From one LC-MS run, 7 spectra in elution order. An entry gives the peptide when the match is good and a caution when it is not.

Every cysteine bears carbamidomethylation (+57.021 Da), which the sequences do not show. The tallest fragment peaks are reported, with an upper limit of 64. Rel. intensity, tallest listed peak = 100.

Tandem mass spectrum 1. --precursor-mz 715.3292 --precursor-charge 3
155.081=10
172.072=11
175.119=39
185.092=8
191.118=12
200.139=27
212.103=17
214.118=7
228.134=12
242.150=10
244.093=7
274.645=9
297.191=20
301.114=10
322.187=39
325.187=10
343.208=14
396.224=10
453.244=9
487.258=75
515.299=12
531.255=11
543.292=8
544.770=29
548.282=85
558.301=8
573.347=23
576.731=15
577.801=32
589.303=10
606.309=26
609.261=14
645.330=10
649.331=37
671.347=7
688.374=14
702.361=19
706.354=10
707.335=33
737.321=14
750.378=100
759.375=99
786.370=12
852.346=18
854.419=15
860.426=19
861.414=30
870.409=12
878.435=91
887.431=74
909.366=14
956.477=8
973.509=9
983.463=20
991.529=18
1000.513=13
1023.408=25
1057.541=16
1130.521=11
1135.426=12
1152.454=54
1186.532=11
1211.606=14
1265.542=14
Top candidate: VNEHEQDGNELQTTPEFR with an M+1 precursor
Certainty: strong, 90%
Modifications: none; Precursor neutral mass: 2142.966 Da (M+1 peak)
Fragment annotation: [(750.378, "y6"), (878.435, "y7"), (548.282, "y4"), (487.258, "y8-H2O^2+"), (1152.454, "b10"), (175.119, "y1"), (322.187, "y2"), (649.331, "y5"), (861.414, "y7-NH3"), (1023.408, "b9"), (860.426, "y7-H2O"), (991.529, "y8"), (852.346, "b7"), (576.731, "b10^2+"), (909.366, "b8"), (1265.542, "b11"), (609.261, "b5"), (737.321, "b6"), (1135.426, "b10-NH3"), (172.072, "internal GN"), (531.255, "y4-NH3"), (242.150, "internal LQ"), (301.114, "internal QDG"), (274.645, "y4^2+"), (973.509, "y8-H2O"), (214.118, "b2"), (244.093, "internal NE")]

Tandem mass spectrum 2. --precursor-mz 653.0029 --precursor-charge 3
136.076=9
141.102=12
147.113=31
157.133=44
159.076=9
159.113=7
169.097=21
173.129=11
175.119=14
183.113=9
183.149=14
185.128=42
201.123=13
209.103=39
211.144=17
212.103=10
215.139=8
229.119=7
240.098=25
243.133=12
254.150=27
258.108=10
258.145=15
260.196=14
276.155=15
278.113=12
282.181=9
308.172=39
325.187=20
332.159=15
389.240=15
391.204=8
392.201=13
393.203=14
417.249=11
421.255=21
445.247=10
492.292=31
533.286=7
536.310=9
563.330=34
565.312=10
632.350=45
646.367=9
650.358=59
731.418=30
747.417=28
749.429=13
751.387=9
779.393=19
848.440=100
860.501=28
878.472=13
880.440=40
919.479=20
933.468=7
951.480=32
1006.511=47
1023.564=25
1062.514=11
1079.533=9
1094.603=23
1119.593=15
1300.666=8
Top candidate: AHVLAASVEQATQN(deam)FLEK
Certainty: weak, 60%
Competing matches: AHVLAASVEQATENFLEK [very weak, 30%]
Precursor neutral mass: 1955.987 Da
Fragment annotation, taking the likeliest candidate: [(650.358, "b7"), (632.350, "b7-H2O"), (157.133, "internal LA-CO"), (185.128, "internal LA"), (880.440, "y7"), (209.103, "b2"), (308.172, "b3"), (563.330, "b6"), (951.480, "y8"), (147.113, "y1"), (492.292, "b5"), (731.418, "b8-H2O"), (240.098, "internal EQ-H2O"), (421.255, "b4"), (779.393, "y6"), (389.240, "y3"), (276.155, "y2"), (258.145, "y2-H2O"), (878.472, "b9"), (749.429, "b8"), (201.123, "internal VE-CO"), (243.133, "internal LE"), (1062.514, "y9-NH3"), (258.108, "internal EQ"), (536.310, "y4"), (1079.533, "y9"), (159.076, "internal AS"), (215.139, "internal LE-CO"), (933.468, "y8-H2O"), (229.119, "internal VE")]
Another precursor seems to contribute: LPAYLTIQMVR, 2+, precursor 652.87. Ions: y1 175.119, b2 211.144, b3 282.181, b4 445.247, y4 533.286, y5 646.367, y6 747.417, y7 860.501, y8 1023.564, y9 1094.603

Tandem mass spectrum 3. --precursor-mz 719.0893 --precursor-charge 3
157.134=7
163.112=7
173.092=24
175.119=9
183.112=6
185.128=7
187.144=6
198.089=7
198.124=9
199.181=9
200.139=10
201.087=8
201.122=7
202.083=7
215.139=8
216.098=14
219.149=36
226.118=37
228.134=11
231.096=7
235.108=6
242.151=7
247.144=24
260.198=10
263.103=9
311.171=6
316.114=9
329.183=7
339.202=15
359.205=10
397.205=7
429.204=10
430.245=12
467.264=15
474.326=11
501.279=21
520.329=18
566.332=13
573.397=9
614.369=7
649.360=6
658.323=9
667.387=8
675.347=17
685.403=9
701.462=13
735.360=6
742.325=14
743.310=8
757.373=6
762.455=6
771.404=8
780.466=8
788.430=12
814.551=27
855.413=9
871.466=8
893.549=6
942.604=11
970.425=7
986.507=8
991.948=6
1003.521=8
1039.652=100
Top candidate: FVLNSNITNIPQIQVTLLK
Certainty: very strong, 99%
Modifications: none; Precursor neutral mass: 2154.246 Da
Fragment annotation: [(1039.652, "y9"), (226.118, "internal PQ"), (219.149, "a2"), (247.144, "b2"), (520.329, "y9^2+"), (675.347, "b6"), (339.202, "internal IPQ"), (467.264, "internal PQIQ"), (216.098, "internal TN"), (701.462, "y6"), (566.332, "internal PQIQV"), (788.430, "b7"), (228.134, "internal LN"), (942.604, "y8"), (474.326, "y4"), (200.139, "internal LN-CO"), (260.198, "y2"), (573.397, "y5"), (198.124, "internal PQ-CO"), (658.323, "b6-NH3"), (871.466, "b8-H2O"), (1003.521, "b9"), (771.404, "b7-NH3"), (215.139, "internal IT"), (202.083, "internal NS"), (201.122, "internal VT"), (329.183, "internal NIT"), (198.089, "internal TN-H2O"), (242.151, "internal QI"), (187.144, "y3^2+"), (311.171, "internal NIT-H2O"), (183.112, "internal VT-H2O")]

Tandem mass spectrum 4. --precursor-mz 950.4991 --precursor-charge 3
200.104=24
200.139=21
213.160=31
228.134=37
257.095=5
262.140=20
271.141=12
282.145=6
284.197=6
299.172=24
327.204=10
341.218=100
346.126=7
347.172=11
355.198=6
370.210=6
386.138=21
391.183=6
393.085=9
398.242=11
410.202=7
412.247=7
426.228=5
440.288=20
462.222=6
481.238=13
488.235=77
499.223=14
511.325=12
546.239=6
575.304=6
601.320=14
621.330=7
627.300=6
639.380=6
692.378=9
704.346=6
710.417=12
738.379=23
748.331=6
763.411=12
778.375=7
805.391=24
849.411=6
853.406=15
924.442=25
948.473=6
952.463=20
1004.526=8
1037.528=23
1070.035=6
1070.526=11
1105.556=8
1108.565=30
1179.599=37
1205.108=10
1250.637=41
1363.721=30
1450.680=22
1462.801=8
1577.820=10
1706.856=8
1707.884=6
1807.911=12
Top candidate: IVQVAQAMSLTEDVLAAALADHLPEDK with an M+1 precursor
Certainty: strong, 90%
Modifications: none; Precursor neutral mass: 2848.475 Da (M+1 peak)
Fragment annotation: [(341.218, "b3"), (488.235, "y4"), (1250.637, "y12"), (228.134, "internal VQ"), (1179.599, "y11"), (213.160, "b2"), (1363.721, "y13"), (1108.565, "y10"), (924.442, "y8"), (200.104, "internal AQ"), (299.172, "internal QVA"), (738.379, "y6"), (1037.528, "y9"), (200.139, "internal VQ-CO"), (262.140, "y2"), (440.288, "b4"), (853.406, "y7"), (601.320, "y5"), (511.325, "b5"), (710.417, "b7"), (271.141, "internal AQA"), (1807.911, "y17"), (398.242, "internal VQVA"), (1205.108, "y23^2+"), (1577.820, "y15"), (327.204, "internal VQV"), (1706.856, "y16"), (1004.526, "y19^2+"), (1105.556, "y21^2+"), (1462.801, "y14"), (346.126, "internal TED"), (391.183, "y3"), (1070.035, "y20^2+"), (284.197, "internal VLA"), (639.380, "b6"), (370.210, "internal VAQA")]

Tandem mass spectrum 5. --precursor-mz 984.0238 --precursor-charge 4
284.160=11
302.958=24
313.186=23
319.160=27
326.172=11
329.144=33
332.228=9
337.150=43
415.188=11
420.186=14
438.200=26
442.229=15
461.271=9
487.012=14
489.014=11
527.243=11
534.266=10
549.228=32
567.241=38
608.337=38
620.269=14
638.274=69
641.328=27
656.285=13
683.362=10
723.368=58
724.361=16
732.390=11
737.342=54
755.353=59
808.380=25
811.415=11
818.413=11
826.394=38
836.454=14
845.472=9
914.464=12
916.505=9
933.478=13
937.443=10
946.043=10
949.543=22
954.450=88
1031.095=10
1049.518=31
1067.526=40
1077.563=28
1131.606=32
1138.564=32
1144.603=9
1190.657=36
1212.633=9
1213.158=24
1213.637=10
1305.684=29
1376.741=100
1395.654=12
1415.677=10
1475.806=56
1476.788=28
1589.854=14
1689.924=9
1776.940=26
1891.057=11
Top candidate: EPQTEAVAQLAQELYN(deam)SGLLSTLVADLQLIDFEGKK
Certainty: weak, 60%
Competing matches: EPQTEAVAQLAQELYNSGLLSTLVADLQLIDFEGKK with an M+1 precursor [very weak, 30%]
Precursor neutral mass: 3932.066 Da
Fragment annotation, taking the likeliest candidate: [(1376.741, "y12"), (954.450, "b9"), (638.274, "b6-H2O"), (755.353, "b7"), (723.368, "y6"), (1475.806, "y13"), (737.342, "b7-H2O"), (337.150, "b3-H2O"), (1067.526, "b10"), (826.394, "b8"), (567.241, "b5-H2O"), (608.337, "y5"), (1190.657, "y10"), (329.144, "internal AQE"), (1131.606, "y21^2+"), (1138.564, "b11"), (1049.518, "b10-H2O"), (1305.684, "y11"), (1776.940, "y16"), (438.200, "b4-H2O"), (808.380, "b8-H2O"), (1213.158, "y22^2+"), (313.186, "internal AQL"), (949.543, "y8"), (442.229, "internal LAQE"), (836.454, "y7"), (1589.854, "y29^2+"), (656.285, "b6"), (1395.654, "b13"), (527.243, "internal PQTEA"), (937.443, "b9-NH3"), (332.228, "y3"), (461.271, "y4"), (1689.924, "y15"), (845.472, "y15^2+")]

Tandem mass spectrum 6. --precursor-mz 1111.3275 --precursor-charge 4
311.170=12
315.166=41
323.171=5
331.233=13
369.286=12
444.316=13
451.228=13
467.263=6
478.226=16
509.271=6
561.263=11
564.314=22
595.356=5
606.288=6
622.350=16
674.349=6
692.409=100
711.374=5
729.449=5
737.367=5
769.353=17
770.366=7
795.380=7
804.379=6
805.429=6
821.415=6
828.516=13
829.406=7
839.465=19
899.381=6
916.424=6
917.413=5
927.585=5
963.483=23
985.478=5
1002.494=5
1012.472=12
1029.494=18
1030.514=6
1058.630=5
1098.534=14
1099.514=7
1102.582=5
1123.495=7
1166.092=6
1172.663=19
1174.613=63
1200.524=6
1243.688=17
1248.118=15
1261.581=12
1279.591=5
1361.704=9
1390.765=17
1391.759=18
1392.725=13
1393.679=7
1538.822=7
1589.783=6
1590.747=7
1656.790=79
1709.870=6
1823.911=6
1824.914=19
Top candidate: NSLYQYFLSYLQSLLLFPPQQLKPPPELCPEDINTFK with an M+1 precursor
Certainty: strong, 90%
Modifications: only the fixed ones; Precursor neutral mass: 4441.281 Da (M+1 peak)
Fragment annotation: [(692.409, "internal PPQQLK"), (1656.790, "y14"), (1174.613, "y20^2+"), (315.166, "b3"), (963.483, "y8"), (564.314, "internal PPQQL"), (1029.494, "b8"), (769.353, "b6"), (622.350, "y5"), (478.226, "b4"), (1248.118, "y21^2+"), (1098.534, "b9-H2O"), (451.228, "internal PPQQ"), (1012.472, "b8-NH3"), (1261.581, "b10-H2O"), (1123.495, "y9"), (1099.514, "b9-NH3"), (1538.822, "b26^2+"), (1590.747, "b13-NH3"), (1166.092, "y20-NH3^2+"), (916.424, "b7"), (606.288, "b5"), (899.381, "b7-NH3"), (509.271, "y4"), (1589.783, "b13-H2O"), (467.263, "internal PQQL"), (1279.591, "b10"), (323.171, "internal PPQ"), (595.356, "internal PQQLK")]

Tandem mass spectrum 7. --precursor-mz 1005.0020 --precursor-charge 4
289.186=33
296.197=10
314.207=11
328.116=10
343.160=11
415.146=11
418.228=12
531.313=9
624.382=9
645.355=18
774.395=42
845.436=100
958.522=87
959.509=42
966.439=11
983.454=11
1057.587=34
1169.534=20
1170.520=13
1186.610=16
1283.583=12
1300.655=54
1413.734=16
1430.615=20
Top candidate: NLPGGQQNSSWNFSEDTVISILNTINEVIAENLEAAK with an M+1 precursor
Certainty: weak, 55%
Competing matches: NLPGGQQNSSWNFSEDTVISILN(deam)TINEVIAENLEAAK [very weak, 10%]; NLPGGQQNSSWN(deam)FSEDTVISILNTINEVIAENLEAAK [very weak, 5%]; N(deam)LPGGQQNSSWNFSEDTVISILNTINEVIAENLEAAK [very weak, 5%]
Precursor neutral mass: 4015.979 Da (M+1 peak)
Fragment annotation, taking the likeliest candidate: [(845.436, "y8"), (958.522, "y9"), (1300.655, "y12"), (774.395, "y7"), (1057.587, "y10"), (289.186, "y3"), (1169.534, "b11"), (645.355, "y6"), (418.228, "y4"), (1283.583, "b12"), (314.207, "internal TVI"), (983.454, "b10"), (343.160, "internal NEV"), (966.439, "b10-NH3"), (296.197, "internal TVI-H2O"), (531.313, "y5")]

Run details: The sample under study is from Homo sapiens. The sample: material: cell line; strain: JHOS2. Proteins were digested with trypsin. Fragment ions were generated by HCD.